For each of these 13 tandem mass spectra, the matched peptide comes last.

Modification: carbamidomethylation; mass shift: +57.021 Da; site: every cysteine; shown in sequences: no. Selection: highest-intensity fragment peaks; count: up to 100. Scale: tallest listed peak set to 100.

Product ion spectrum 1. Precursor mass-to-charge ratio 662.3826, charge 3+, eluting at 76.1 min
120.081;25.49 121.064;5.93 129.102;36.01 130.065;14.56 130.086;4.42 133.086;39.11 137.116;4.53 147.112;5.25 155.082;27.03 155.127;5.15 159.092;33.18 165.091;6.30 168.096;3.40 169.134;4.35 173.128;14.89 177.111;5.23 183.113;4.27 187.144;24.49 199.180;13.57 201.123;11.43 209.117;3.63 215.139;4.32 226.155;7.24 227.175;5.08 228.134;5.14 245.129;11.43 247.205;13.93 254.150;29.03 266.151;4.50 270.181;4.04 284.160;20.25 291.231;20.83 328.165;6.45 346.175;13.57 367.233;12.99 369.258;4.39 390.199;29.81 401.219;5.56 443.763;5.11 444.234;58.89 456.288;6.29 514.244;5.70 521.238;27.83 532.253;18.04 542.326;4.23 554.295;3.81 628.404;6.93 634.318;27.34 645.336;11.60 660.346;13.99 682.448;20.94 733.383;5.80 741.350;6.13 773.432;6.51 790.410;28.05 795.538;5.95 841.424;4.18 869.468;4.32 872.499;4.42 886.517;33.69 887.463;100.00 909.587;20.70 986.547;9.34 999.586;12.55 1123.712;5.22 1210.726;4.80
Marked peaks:
y1 +K: 147.112
y4 +GGE: 390.199
y5 +M: 521.238
y6 +L: 634.318
y7 +V: 733.383
y8 +G: 790.410
y9 +P: 887.463
y9²⁺: 444.234
b2 +LL: 227.175
b7: 886.517
b7²⁺: 443.763
y1-H2O: 129.102
y1-NH3: 130.086
b3-H2O²⁺: 169.134
a2: 199.180
int. PG: 155.082
int. KP: 226.155
int. PF: 245.129
int. VPG: 254.150
int. GVL: 270.181
int. PFT-H2O: 328.165
int. PFT: 346.175
int. IVPG: 367.233
int. TWI: 401.219
int. PFTW: 532.253
int. PFTWI: 645.336
imm(F): 120.081
imm(W): 159.092
Ranked matches:
1. LLKPFTWIVPGVLMGGEK (99%)

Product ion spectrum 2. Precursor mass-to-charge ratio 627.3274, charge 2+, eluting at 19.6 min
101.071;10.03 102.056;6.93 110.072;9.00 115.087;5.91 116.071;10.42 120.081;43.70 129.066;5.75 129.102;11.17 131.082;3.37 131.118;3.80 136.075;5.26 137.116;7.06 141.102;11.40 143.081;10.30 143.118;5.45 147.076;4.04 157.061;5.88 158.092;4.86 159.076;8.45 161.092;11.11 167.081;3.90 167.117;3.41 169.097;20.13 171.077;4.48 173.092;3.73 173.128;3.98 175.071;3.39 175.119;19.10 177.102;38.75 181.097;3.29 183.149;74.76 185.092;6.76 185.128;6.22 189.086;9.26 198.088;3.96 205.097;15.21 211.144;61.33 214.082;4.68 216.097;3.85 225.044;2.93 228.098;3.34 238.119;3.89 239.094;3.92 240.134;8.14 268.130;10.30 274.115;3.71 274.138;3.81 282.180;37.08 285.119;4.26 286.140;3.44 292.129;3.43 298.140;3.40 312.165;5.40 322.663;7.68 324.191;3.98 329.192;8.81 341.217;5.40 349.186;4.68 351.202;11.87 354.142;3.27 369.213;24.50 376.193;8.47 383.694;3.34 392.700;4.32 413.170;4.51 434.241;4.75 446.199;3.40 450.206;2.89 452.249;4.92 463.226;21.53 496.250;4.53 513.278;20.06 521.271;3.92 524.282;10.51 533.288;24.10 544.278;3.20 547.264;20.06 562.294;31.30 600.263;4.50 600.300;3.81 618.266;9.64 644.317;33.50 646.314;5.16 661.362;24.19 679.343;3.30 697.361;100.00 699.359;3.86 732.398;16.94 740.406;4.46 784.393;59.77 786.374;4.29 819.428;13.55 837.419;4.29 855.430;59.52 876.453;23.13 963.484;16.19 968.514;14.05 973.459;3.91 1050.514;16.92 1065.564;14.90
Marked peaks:
y1 +R: 175.119
y3 +PG: 329.192
y5 +PS: 513.278
y7 +PS: 697.361
y7²⁺: 349.186
y8 +S: 784.393
y8²⁺: 392.700
y9 +A: 855.430
y10 +L: 968.514
y11 +P: 1065.564
y11²⁺: 533.288
b2 +ST: 189.086
b3 +P: 286.140
y1-NH3: 158.092
y3-NH3: 312.165
y5-NH3: 496.250
y7-H2O: 679.343
y8-H2O²⁺: 383.694
y9-H2O: 837.419
y11-H2O²⁺: 524.282
b2-H2O: 171.077
b3-H2O: 268.130
b5-H2O: 452.249
a2: 161.092
int. PLA: 282.180
int. PLAS: 369.213
Ranked matches:
1. STPLASPSPSPGR (99%)

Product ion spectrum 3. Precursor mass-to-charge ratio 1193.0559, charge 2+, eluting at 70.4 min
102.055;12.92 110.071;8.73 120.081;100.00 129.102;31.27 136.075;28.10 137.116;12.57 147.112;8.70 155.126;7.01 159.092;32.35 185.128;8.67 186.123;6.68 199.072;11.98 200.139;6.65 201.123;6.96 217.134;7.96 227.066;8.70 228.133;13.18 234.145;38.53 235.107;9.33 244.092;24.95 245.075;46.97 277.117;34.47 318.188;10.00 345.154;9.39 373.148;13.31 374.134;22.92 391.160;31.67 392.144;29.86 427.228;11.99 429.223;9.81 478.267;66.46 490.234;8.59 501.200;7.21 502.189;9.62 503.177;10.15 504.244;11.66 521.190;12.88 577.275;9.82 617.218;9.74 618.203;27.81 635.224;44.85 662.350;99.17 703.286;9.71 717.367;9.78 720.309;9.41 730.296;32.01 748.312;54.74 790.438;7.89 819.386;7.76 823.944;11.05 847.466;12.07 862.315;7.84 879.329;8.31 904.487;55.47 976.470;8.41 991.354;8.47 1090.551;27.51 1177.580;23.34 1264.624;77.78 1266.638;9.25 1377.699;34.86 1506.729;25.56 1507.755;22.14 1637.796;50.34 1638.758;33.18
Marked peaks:
y1 +K: 147.112
y2 +S: 234.145
y4 +PF: 478.267
y6 +PS: 662.350
y7 +K: 790.438
y8 +G: 847.466
y9 +G: 904.487
y10 +W: 1090.551
y11 +S: 1177.580
y12 +S: 1264.624
y13 +I: 1377.699
y14 +E: 1506.729
y15 +M: 1637.796
b2 +ED: 245.075
b3 +F: 392.144
b4 +E: 521.190
b5 +N: 635.224
b6 +I: 748.312
y1-H2O: 129.102
b2-H2O: 227.066
b3-H2O: 374.134
b4-H2O: 503.177
b5-H2O: 617.218
b5-NH3: 618.203
b6-H2O: 730.296
b7-NH3: 862.315
b8-NH3: 991.354
a1: 102.055
int. GK: 186.123
int. NI-CO: 200.139
int. IS: 201.123
int. NI: 228.133
int. FS: 235.107
int. EN: 244.092
int. FE: 277.117
int. FEN-H2O: 373.148
int. FEN: 391.160
int. WGGK: 429.223
int. FENI: 504.244
imm(F): 120.081
imm(W): 159.092
Ranked matches:
1. EDFENIMEISSWGGKPSPFSK (99%)

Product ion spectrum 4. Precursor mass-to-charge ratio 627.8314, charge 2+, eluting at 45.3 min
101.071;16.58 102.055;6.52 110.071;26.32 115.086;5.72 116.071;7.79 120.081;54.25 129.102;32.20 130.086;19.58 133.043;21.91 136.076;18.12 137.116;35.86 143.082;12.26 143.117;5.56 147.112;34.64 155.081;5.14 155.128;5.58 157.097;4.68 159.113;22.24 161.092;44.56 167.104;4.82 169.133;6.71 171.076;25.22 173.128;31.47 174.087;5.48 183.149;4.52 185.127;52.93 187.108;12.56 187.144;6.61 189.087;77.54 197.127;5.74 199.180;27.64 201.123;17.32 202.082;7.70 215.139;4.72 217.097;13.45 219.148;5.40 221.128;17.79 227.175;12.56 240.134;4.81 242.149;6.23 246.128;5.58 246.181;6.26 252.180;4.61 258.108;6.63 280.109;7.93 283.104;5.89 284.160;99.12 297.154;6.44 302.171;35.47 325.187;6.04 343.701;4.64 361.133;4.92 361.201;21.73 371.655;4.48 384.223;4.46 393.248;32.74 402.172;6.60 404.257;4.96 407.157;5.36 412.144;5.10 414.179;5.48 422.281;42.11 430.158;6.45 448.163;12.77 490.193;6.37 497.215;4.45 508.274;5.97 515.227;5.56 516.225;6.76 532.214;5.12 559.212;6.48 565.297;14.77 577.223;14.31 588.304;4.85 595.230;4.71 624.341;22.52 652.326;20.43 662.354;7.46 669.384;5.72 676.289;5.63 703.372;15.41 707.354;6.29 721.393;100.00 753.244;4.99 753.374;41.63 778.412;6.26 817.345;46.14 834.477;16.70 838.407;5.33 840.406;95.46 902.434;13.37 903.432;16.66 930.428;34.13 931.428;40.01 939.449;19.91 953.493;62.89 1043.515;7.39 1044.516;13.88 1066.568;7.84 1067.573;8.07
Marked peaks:
y1 +K: 147.112
y2 +V: 246.181
y3 +F: 393.248
y4 +D: 508.274
y5 +G: 565.297
y6 +S: 652.326
y7 +T: 753.374
y8 +S: 840.406
y9 +L: 953.493
y10 +I: 1066.568
b2 +TS: 189.087
b3 +I: 302.171
y1-H2O: 129.102
y1-NH3: 130.086
b2-H2O: 171.076
b3-H2O: 284.160
a2: 161.092
int. TSGD: 361.133
int. SGDF: 407.157
imm(F): 120.081
y10 iso1: 1067.573
Ranked matches:
1. TSILSTSGDFVK (99%)

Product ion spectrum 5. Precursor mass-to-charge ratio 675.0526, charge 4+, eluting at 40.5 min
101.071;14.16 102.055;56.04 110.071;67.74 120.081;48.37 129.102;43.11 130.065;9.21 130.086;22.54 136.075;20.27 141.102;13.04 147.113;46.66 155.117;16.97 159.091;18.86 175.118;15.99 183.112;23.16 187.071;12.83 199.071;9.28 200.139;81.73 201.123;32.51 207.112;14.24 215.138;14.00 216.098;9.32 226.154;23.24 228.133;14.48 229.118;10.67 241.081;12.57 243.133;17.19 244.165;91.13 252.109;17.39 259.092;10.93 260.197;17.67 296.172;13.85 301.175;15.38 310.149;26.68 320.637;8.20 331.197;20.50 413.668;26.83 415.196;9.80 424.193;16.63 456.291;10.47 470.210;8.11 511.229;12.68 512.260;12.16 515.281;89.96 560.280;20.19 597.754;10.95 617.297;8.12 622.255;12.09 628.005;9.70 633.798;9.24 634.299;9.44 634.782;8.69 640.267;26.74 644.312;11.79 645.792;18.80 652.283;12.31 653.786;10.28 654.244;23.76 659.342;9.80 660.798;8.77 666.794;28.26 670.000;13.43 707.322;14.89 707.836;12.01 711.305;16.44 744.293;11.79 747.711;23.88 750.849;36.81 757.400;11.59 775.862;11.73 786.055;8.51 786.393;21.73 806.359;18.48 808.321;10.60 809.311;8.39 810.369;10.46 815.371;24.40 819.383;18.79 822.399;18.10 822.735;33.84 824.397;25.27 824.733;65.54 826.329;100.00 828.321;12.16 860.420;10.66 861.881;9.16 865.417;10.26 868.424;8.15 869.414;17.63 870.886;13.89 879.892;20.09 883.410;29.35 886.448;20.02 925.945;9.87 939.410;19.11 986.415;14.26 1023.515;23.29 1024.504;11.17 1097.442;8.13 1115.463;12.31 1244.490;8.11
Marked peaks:
y1 +K: 147.113
y2 +P: 244.165
y3 +S: 331.197
y5 +PS: 515.281
y7 +LE: 757.400
y8 +E: 886.448
y9 +H: 1023.515
y9²⁺: 512.260
y11²⁺ +NE: 633.798
y13²⁺ +SF: 750.849
y14²⁺ +E: 815.371
y15²⁺ +E: 879.892
b3 +TAH: 310.149
b4 +N: 424.193
b5 +S: 511.229
b6 +E: 640.267
b6²⁺: 320.637
b7 +A: 711.305
b8 +D: 826.329
b8²⁺: 413.668
b9 +L: 939.410
b9²⁺: 470.210
y1-H2O: 129.102
y1-NH3: 130.086
y2-H2O: 226.154
y8-NH3: 869.414
y14-H2O²⁺: 806.359
y15-H2O²⁺: 870.886
b6-H2O: 622.255
b8-H2O: 808.321
b8-NH3: 809.311
int. AD: 187.071
int. DL-CO: 201.123
int. LE-CO: 215.138
int. DL: 229.118
int. EE-H2O: 241.081
int. LE: 243.133
int. HN: 252.109
int. EE: 259.092
imm(E): 102.055
imm(H): 110.071
imm(F): 120.081
y11²⁺ iso1: 634.299
Ranked matches:
1. TAHNSEADLEESFNEHELEPSSPK (99%)

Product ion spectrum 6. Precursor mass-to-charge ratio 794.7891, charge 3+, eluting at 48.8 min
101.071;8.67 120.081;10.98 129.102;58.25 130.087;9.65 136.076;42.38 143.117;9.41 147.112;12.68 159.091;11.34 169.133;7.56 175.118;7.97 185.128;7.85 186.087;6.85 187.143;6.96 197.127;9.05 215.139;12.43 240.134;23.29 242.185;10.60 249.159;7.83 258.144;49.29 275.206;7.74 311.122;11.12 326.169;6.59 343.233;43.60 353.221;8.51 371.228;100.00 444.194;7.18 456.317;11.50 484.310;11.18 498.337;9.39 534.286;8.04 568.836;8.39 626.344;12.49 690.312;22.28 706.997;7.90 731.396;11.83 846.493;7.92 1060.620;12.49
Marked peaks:
y1 +K: 147.112
y2 +K: 275.206
y7: 846.493
y9 +TL: 1060.620
b2 +KL: 242.185
b4 +QK: 498.337
b10²⁺: 568.836
b11²⁺ +D: 626.344
y1-H2O: 129.102
y1-NH3: 130.087
b3-NH3: 353.221
imm(Q): 101.071
Ranked matches:
1. KLQKPVEIAEDATLEETLVKK (90%)

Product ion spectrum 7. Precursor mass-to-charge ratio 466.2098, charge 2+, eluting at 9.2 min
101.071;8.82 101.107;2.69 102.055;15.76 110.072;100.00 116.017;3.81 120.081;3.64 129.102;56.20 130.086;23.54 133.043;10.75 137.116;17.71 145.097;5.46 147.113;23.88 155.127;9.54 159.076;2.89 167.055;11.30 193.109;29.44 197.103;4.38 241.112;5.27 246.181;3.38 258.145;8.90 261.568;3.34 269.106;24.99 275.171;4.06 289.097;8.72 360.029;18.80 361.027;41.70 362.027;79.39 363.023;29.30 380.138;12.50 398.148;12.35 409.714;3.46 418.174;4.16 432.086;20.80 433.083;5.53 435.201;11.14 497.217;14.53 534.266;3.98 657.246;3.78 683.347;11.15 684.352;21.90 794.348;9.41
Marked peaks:
y1 +K: 147.113
y2 +Q: 275.171
y3 +C: 435.201
y4 +V: 534.266
y6 +ME: 794.348
b2 +HM: 269.106
b3 +E: 398.148
b4 +V: 497.217
b5 +C: 657.246
y1-H2O: 129.102
y1-NH3: 130.086
y2-NH3: 258.145
y3-NH3: 418.174
b3-H2O: 380.138
a2: 241.112
imm(Q): 101.071
imm(K): 101.107
imm(E): 102.055
imm(H): 110.072
imm(C(cam)): 133.043
Ranked matches:
1. HMEVCQK (99%)

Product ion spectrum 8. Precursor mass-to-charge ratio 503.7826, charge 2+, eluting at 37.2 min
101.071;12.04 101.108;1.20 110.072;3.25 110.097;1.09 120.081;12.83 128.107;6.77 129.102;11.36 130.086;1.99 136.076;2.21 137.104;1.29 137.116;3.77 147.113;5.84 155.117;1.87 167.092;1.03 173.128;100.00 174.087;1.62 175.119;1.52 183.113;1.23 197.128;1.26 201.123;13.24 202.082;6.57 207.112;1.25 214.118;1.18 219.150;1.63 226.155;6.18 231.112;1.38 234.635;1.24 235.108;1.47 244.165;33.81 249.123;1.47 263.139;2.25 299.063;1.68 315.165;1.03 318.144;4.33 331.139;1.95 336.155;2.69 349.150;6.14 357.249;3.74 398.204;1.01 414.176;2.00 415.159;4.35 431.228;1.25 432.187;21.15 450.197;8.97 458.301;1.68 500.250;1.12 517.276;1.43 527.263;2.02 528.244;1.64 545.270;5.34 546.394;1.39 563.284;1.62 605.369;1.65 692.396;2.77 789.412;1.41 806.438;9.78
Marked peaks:
y1 +K: 147.113
y2 +P: 244.165
y3 +I: 357.249
y4 +T: 458.301
y5 +F: 605.369
y6 +S: 692.396
y7 +N: 806.438
b2 +TV: 201.123
b3 +N: 315.165
y1-H2O: 129.102
y1-NH3: 130.086
y2-H2O: 226.155
y7-NH3: 789.412
b2-H2O: 183.113
a2: 173.128
int. NS-CO: 174.087
int. NS: 202.082
int. SF-CO: 207.112
int. VN: 214.118
int. FT-H2O: 231.112
int. SF: 235.108
int. FT: 249.123
int. SFT-H2O: 318.144
int. NSF-H2O: 331.139
int. SFT: 336.155
int. NSF: 349.150
int. NSFT: 450.197
imm(K): 101.108
imm(F): 120.081
Ranked matches:
1. TVNSFTIPK (99%)

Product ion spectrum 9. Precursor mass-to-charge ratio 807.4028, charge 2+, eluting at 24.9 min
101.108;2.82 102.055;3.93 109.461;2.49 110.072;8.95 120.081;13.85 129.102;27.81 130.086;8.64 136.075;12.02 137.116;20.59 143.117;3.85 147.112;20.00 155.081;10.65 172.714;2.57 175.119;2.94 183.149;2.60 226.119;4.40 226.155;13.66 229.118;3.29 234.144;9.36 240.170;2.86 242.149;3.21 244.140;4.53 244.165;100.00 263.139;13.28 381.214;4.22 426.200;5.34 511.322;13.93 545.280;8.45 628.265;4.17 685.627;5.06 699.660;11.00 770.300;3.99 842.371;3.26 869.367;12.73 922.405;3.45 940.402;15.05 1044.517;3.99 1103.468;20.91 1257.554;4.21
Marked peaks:
y1 +K: 147.112
y2 +P: 244.165
y5 +PGI: 511.322
b8: 770.300
b9 +V: 869.367
b10 +A: 940.402
b11 +Y: 1103.468
b13 +PG: 1257.554
y1-H2O: 129.102
y1-NH3: 130.086
y2-H2O: 226.155
b10-H2O: 922.405
int. PG: 155.081
imm(K): 101.108
imm(E): 102.055
imm(H): 110.072
imm(Y): 136.075
Ranked matches:
1. SSEGSAHNVAYPGIPK (90%)

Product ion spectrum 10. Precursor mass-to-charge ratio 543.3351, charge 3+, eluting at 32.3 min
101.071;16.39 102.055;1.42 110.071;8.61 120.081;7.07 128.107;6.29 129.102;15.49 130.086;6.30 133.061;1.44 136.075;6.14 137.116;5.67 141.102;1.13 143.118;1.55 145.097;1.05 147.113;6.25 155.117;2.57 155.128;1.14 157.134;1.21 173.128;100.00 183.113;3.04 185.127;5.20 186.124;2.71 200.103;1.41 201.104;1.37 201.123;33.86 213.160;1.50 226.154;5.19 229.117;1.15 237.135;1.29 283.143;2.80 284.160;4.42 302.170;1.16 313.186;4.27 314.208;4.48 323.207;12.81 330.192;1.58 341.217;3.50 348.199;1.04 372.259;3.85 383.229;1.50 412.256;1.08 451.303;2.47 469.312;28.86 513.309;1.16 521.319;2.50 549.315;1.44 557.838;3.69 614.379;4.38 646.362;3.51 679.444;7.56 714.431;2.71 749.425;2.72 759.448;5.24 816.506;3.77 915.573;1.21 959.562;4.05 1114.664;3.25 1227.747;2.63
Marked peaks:
y1 +K: 147.113
y3 +PK: 372.259
y4 +P: 469.312
y6 +PI: 679.444
y7 +H: 816.506
y8 +V: 915.573
y10 +AQ: 1114.664
y10²⁺: 557.838
y11 +L: 1227.747
y11²⁺: 614.379
y13²⁺ +TV: 714.431
b2 +TV: 201.123
b3 +T: 302.170
y1-H2O: 129.102
y1-NH3: 130.086
y4-H2O: 451.303
b2-H2O: 183.113
b3-H2O: 284.160
b4-H2O: 383.229
a2: 173.128
int. LA-CO: 157.134
int. LA: 185.127
int. AQ: 200.103
int. VL: 213.160
int. PK: 226.154
int. VH: 237.135
int. LAQ: 313.186
int. TVL: 314.208
int. PPK: 323.207
int. HPI: 348.199
int. VLAQ: 412.256
imm(Q): 101.071
imm(H): 110.071
Ranked matches:
1. TVTVLAQVHPIPPKK (99%)

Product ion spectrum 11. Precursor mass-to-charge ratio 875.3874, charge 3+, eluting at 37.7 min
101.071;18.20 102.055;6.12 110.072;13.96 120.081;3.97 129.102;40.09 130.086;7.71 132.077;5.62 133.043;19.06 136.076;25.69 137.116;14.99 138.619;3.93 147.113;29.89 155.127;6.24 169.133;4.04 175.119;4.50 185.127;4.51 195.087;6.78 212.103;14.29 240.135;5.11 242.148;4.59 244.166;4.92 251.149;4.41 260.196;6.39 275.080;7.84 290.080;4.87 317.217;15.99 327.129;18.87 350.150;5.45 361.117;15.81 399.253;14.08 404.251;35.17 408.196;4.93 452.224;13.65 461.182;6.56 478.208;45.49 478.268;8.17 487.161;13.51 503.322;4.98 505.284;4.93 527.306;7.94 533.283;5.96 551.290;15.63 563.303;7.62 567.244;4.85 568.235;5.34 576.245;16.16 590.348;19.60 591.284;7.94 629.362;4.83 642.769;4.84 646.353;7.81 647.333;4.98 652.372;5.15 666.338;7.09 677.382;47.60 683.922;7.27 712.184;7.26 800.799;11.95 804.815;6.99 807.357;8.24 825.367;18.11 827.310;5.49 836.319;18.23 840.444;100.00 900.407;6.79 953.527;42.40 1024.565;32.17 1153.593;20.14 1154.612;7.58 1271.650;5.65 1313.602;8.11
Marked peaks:
y1 +K: 147.113
y2 +L: 260.196
y3 +G: 317.217
y4 +S: 404.251
y5 +V: 503.322
y6 +S: 590.348
y7 +S: 677.382
y8 +Y: 840.444
y9 +I: 953.527
y10 +A: 1024.565
y16²⁺: 900.407
b4: 452.224
b5 +V: 551.290
b7 +NC: 825.367
b10²⁺ +PND: 576.245
b13²⁺ +CCE: 800.799
b14²⁺ +A: 836.319
y1-H2O: 129.102
y1-NH3: 130.086
b2-H2O: 240.135
b5-H2O: 533.283
b7-H2O: 807.357
b10-H2O²⁺: 567.244
b14-H2O²⁺: 827.310
a1: 102.055
int. AI: 185.127
int. GH: 195.087
int. PN: 212.103
int. NC: 275.080
int. CE: 290.080
int. PND: 327.129
int. CEA: 361.117
int. GHVN: 408.196
int. CPND: 487.161
imm(H): 110.072
imm(C(cam)): 133.043
imm(Y): 136.076
Ranked matches:
1. EKGHVNCPNDCCEAIYSSVSGLK (99%)

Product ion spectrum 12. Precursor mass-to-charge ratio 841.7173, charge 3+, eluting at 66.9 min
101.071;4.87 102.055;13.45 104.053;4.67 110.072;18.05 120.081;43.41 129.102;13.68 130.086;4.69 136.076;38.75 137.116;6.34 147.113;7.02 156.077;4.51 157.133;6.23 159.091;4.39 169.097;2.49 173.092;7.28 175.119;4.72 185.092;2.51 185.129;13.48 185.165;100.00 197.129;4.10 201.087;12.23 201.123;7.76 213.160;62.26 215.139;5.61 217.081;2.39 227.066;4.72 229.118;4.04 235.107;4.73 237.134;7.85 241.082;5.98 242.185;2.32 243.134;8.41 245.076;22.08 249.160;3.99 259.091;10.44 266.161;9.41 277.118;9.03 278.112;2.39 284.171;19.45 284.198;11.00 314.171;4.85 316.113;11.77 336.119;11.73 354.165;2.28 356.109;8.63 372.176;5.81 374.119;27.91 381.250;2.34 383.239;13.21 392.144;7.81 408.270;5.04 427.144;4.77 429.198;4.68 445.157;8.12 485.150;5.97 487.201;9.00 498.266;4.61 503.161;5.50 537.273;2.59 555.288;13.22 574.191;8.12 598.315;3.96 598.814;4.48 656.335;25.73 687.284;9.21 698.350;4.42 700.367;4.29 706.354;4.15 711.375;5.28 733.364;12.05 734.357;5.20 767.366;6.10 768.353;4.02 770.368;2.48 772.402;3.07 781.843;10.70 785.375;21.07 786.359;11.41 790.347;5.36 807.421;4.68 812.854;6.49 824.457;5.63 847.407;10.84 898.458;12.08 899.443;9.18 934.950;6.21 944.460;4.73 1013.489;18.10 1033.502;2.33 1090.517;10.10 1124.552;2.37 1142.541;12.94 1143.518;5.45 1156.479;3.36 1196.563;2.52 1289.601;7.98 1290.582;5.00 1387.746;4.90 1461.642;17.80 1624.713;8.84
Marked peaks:
y1 +K: 147.113
y2 +H: 284.171
y3 +V: 383.239
y4 +D: 498.266
y5 +G: 555.288
y6 +T: 656.335
y7 +E: 785.375
y8 +L: 898.458
y9 +D: 1013.489
y10 +E: 1142.541
y11 +F: 1289.601
y13 +GD: 1461.642
y14 +Y: 1624.713
y14²⁺: 812.854
b2 +VL: 213.160
b3 +A: 284.198
b7: 786.359
b8 +L: 899.443
y1-H2O: 129.102
y1-NH3: 130.086
y2-H2O: 266.161
y5-H2O: 537.273
y7-H2O: 767.366
b7-H2O: 768.353
a2: 185.165
int. LA-CO: 157.133
int. AE-CO: 173.092
int. LA: 185.129
int. AE: 201.087
int. DL-CO: 201.123
int. EL-CO: 215.139
int. ED-CO: 217.081
int. ED-H2O: 227.066
int. DL: 229.118
int. VH: 237.134
int. EE-H2O: 241.082
int. EL: 243.134
int. ED: 245.076
int. EE: 259.091
int. FE: 277.118
int. LAE: 314.171
int. AED: 316.113
int. YGD: 336.119
int. EEL-H2O: 354.165
int. EDE-H2O: 356.109
int. EEL: 372.176
int. EDE: 374.119
int. DFE: 392.144
int. LAED: 429.198
int. AEDE: 445.157
int. DEEL: 487.201
int. EDEE: 503.161
imm(E): 102.055
imm(H): 110.072
imm(F): 120.081
imm(Y): 136.076
Ranked matches:
1. VLAEDEELYGDFEDLETGDVHK (99%)

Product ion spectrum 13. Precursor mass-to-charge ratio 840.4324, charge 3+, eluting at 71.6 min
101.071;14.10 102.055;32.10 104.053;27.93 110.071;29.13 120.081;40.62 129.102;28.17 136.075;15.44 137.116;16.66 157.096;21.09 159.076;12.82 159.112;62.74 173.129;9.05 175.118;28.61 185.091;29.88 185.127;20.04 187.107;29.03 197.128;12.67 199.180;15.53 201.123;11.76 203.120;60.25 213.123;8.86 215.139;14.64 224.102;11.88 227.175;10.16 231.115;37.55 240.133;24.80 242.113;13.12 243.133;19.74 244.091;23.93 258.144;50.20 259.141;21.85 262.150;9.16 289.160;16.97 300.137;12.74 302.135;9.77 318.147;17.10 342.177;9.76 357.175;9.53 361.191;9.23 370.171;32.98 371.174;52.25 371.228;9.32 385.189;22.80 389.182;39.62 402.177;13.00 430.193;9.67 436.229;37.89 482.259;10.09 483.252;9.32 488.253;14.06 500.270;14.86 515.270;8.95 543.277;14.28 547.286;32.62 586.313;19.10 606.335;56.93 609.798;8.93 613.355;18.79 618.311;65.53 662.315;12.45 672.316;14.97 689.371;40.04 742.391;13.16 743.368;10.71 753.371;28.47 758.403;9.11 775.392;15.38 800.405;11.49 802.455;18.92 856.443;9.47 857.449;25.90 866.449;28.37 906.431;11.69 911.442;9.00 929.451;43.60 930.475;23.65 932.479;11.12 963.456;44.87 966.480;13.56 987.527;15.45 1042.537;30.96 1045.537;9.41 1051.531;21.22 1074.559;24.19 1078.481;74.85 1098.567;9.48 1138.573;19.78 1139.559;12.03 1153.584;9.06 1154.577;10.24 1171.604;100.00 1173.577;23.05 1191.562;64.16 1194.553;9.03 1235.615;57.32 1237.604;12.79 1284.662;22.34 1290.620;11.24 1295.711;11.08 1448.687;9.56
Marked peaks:
y1 +R: 175.118
y2 +N: 289.160
y3 +F: 436.229
y5 +GL: 606.335
y6 +M[+15.9949]: 753.371
y7 +L: 866.449
y9 +GQ: 1051.531
y10 +S: 1138.573
y11 +P: 1235.615
y11²⁺: 618.311
y18²⁺: 1045.537
b2 +SV: 187.107
b3 +D: 302.135
b4 +Q: 430.193
b5 +L: 543.277
b6 +E: 672.316
b7 +K: 800.405
b8 +E: 929.451
b9 +I: 1042.537
b11 +EL: 1284.662
y6-CH4SO: 689.371
y7-CH4SO: 802.455
y9-CH4SO: 987.527
y10-CH4SO: 1074.559
y11-CH4SO²⁺: 586.313
y11-NH3²⁺: 609.798
b8-H2O: 911.442
b10-H2O: 1153.584
a2: 159.112
int. PSG-H2O: 224.102
int. PSG: 242.113
int. LM[+15.9949]G: 318.147
int. DQL: 357.175
int. PSGQ: 370.171
int. LEK: 371.228
int. QLM[+15.9949]: 389.182
int. PSGQL: 483.252
int. LEKE: 500.270
imm(Q): 101.071
imm(E): 102.055
imm(M): 104.053
imm(F): 120.081
Ranked matches:
1. SVDQLEKEIELPSGQLM[+15.9949]GLFNR (99%)

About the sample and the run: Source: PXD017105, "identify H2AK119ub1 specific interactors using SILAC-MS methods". The sample derives from Homo sapiens. Experimental condition: strain: HEK293T; material: nuclear extract pull-down; extract: mononucleosome pull-down, in-gel digest; bait: H2AK119ub1 mononucleosome and unmodified H2A mononucleosome mixed. Cleaved with trypsin. Fragmentation by HCD; spectra measured on Q Exactive.